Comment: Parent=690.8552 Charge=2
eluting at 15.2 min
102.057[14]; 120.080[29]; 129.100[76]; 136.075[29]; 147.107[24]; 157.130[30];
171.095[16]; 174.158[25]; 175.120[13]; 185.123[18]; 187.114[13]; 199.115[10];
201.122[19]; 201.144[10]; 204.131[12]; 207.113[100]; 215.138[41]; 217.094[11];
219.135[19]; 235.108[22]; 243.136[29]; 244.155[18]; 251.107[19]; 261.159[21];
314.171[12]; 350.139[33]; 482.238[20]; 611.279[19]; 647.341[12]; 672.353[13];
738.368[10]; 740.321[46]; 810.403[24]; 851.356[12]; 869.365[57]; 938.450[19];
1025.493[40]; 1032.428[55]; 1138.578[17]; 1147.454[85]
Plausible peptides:
1. ELLSQYNSTTPK: 90%
Calculated monoisotopic mass: 1379.6933 Da | Error: +1.9 ppm | Matched intensity: 21% | Bonds covered: 5 of 11 | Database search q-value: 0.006 | Observed mass: 1379.696 Da | Residues whose order the peaks leave open: E1-L2, N7-K12
Fragment annotation: 647.341 (y6+) | 810.403 (y7+) | 938.450 (y8+) | 1025.493 (y9+) | 1138.578 (y10+) | 243.136 (b2+) | 102.057 (a1+) | 215.138 (a2+) | 136.075 (immonium Y)

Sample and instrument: Digestion: trypsin.